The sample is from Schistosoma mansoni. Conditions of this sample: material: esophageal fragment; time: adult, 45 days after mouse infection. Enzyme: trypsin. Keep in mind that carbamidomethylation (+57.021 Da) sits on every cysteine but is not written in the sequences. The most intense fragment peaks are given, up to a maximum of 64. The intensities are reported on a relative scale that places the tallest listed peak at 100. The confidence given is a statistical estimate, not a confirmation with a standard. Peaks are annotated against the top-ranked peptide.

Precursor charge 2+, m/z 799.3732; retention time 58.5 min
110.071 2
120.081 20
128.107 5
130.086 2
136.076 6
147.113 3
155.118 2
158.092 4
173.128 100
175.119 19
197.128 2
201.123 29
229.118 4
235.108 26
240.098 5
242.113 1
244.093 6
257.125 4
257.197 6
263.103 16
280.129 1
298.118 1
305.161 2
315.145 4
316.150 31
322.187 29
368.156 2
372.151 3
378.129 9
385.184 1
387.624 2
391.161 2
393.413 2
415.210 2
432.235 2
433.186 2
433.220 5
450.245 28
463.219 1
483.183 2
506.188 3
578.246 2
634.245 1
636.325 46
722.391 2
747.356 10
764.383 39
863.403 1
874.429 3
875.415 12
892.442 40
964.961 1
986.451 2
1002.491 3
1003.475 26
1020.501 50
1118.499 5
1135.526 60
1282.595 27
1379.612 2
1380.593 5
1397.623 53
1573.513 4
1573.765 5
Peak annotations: imm F at 120.08; y1-NH3 at 158.09; a2 at 173.13; y1 at 175.12; b2 at 201.12; internal-ID at 229.12; internal-DF-CO at 235.11; internal-DQ at 244.09; internal-QQ at 257.13; internal-DF at 263.10; y2-NH3 at 305.16; internal-QW at 315.15; b3 at 316.15; y2 at 322.19; internal-DQQ at 372.15; internal-DFD at 378.13; internal-QQQ at 385.18; internal-FDQ at 391.16; y3-H2O at 432.24; y3-NH3 at 433.22; y3 at 450.25; b4 at 463.22; internal-DFDQ at 506.19; b5 at 578.25; y4 at 636.33; y5-NH3 at 747.36; y5 at 764.38; y6-NH3 at 875.42; y6 at 892.44; y7-NH3 at 1003.48; y7 at 1020.50; y8-NH3 at 1118.50; y8 at 1135.53; y9 at 1282.60; y10-H2O at 1379.61; y10-NH3 at 1380.59; y10 at 1397.62
Possible identities:
- SIDFDQQQWQFR (99%)
Elemental formula: C72H100N20O22; Theoretical neutral mass: 1596.7321 Da; Precursor mass error: -0.2 ppm; Explained intensity: 91%; Cleavages seen: 10 of 11; Observed mass: 1596.732 Da